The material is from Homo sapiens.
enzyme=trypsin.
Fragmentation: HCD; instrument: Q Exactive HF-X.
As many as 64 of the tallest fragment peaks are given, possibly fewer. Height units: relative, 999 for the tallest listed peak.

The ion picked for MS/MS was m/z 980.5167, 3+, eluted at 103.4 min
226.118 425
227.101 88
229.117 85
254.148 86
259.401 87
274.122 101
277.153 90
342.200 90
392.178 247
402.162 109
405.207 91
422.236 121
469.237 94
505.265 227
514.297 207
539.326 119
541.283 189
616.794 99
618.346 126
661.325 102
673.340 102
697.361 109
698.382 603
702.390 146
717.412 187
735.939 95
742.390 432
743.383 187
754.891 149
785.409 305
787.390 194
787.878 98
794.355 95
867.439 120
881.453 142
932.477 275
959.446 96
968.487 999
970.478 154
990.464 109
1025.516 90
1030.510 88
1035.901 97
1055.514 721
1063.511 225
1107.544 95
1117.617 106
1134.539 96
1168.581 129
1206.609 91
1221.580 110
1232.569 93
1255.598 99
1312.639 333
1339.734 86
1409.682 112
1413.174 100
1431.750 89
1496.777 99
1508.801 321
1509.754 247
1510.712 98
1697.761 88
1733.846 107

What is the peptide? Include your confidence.
YLDLLVSSPAFPQPVGSLSPEPMPLER
Estimated confidence: confident, 99%

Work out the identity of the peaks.
968.487,y8
1055.514,y9
742.390,y6
226.118,internal PQ
1312.639,y12
1508.801,y14
932.477,y17-NH3 2+
392.178,b3
505.265,b4
514.297,y4
717.412,b6
754.891,y14 2+
1168.581,y10
618.346,b5
422.236,internal PQPV
867.439,y16 2+
697.361,y13-H2O 2+
342.200,internal LDL
277.153,b2
1431.750,b13
227.101,internal PE
254.148,internal PVG
229.117,internal LD
Likely also present: MAAIGTDKELSDLLDFSAMFSPPVNSGK (3+), giving b3 274.122, y4 405.207, y7 698.382, y8 785.409, y12 1221.580, b12 1232.569